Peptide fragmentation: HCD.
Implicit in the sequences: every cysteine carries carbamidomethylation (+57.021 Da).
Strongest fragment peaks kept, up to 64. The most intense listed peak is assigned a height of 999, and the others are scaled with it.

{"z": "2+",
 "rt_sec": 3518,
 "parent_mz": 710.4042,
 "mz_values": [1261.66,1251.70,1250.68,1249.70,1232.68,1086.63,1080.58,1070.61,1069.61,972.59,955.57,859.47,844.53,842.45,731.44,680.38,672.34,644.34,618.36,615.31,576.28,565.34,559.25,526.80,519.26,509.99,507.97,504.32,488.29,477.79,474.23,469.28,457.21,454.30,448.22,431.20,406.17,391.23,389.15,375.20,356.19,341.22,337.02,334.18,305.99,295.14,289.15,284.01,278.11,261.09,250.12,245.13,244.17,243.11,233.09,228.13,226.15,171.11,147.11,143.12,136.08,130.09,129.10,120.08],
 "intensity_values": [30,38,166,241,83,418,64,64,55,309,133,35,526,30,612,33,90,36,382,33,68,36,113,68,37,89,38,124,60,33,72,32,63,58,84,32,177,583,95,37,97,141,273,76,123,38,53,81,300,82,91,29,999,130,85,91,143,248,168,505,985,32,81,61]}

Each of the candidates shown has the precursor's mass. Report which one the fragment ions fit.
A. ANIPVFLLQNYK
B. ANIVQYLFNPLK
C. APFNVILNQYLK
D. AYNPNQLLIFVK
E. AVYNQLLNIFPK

E, which is AVYNQLLNIFPK. Match counts for b and y ions: 1 for A, 3 for B, 2 for C, 1 for D and 14 for E.

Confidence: high
Matched peaks: [(120.08, "Imm-F"), (129.10, "y1-H2O"), (130.09, "y1-NH3"), (136.08, "Imm-Y"), (143.12, "a2"), (147.11, "y1"), (171.11, "b2"), (226.15, "y2-H2O"), (228.13, "int(LN)"), (243.11, "int(NQ)"), (244.17, "y2"), (245.13, "int(FP)"), (250.12, "int(YN-CO)"), (278.11, "int(YN)"), (334.18, "b3"), (341.22, "int(LLN)"), (356.19, "int(NQL)"), (375.20, "int(NIF)"), (391.23, "y3"), (406.17, "int(YNQ)"), (431.20, "b4-NH3"), (448.22, "b4"), (454.30, "int(LLNI)"), (469.28, "int(NQLL)"), (488.29, "int(LNIF)"), (504.32, "y4"), (519.26, "int(YNQL)"), (559.25, "b5-NH3"), (576.28, "b5"), (618.36, "y5"), (672.34, "b6-NH3"), (731.44, "y6"), (844.53, "y7"), (972.59, "y8"), (1069.61, "y9-NH3"), (1086.63, "y9"), (1232.68, "y10-NH3"), (1249.70, "y10")]